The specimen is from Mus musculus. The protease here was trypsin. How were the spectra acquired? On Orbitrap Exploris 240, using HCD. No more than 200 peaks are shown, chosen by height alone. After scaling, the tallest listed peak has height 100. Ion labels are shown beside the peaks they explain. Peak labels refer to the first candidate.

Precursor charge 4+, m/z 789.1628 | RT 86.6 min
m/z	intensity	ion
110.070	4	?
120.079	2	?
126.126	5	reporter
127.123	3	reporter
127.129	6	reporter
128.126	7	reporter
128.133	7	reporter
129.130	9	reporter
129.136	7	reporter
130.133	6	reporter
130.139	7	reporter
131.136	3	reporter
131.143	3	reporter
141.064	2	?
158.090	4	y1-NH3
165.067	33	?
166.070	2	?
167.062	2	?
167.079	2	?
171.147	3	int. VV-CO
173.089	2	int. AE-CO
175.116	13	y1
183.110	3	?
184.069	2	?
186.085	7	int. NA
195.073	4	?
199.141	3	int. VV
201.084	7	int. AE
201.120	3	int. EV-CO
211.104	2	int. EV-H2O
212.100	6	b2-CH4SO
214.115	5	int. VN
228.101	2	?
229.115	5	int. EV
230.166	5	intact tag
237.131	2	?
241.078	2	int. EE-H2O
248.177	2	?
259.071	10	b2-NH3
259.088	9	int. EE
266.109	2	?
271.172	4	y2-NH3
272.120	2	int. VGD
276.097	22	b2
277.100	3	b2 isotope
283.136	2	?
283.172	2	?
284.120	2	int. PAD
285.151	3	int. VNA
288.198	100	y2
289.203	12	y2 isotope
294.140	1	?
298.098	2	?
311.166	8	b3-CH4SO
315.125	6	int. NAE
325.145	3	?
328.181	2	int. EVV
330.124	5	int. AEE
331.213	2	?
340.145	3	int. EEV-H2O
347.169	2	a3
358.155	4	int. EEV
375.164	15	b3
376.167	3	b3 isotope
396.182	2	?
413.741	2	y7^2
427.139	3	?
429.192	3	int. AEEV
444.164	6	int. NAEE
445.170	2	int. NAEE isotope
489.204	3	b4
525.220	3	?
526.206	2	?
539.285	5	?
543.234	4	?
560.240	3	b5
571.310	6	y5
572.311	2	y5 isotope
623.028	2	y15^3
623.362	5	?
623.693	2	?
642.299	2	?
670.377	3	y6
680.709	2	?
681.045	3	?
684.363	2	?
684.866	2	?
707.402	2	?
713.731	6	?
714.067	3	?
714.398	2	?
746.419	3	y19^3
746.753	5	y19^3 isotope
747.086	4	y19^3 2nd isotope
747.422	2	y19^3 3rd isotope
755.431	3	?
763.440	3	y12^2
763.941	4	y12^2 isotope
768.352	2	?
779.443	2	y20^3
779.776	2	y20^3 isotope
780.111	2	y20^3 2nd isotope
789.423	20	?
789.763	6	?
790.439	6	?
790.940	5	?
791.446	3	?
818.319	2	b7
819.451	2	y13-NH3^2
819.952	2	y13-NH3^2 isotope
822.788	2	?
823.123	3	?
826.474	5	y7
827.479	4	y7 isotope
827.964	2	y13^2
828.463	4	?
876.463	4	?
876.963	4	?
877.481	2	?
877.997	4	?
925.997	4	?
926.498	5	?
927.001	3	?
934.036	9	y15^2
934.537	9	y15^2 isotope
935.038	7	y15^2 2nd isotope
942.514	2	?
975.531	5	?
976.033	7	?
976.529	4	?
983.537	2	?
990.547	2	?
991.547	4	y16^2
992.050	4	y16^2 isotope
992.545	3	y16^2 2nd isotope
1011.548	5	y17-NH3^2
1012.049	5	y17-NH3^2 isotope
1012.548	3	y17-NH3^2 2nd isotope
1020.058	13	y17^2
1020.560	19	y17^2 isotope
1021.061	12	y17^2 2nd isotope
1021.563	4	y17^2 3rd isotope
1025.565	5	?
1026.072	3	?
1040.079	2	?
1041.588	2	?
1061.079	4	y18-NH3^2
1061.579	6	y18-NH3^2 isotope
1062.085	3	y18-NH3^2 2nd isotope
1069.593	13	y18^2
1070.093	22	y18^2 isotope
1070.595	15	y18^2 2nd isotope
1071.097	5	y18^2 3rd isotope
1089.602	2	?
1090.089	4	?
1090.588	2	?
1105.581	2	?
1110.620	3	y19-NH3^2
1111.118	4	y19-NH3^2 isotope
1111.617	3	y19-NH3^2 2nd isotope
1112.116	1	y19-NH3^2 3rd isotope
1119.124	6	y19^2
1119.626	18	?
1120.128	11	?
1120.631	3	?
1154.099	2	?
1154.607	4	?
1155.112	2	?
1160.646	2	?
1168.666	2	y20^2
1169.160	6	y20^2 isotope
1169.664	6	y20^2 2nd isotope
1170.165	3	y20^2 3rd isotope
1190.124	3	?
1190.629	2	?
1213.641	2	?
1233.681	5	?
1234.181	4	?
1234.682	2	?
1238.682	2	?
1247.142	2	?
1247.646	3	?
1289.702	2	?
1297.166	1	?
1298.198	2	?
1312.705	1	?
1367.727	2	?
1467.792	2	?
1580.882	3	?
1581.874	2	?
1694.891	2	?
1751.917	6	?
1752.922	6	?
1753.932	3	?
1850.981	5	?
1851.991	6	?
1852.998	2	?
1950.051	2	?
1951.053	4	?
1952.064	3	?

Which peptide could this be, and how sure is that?
M(ox)QVNAEEVVVGDLVEIK(tmt)GGDRVPADLR (near certain, 99%)

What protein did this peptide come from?
Sodium/potassium-transporting ATPase subunit alpha-3 (Atp1a3, Q6PIC6), residues 168 to 194.

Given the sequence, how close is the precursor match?
theoretical_mz=789.1748; error=-15.3 ppm.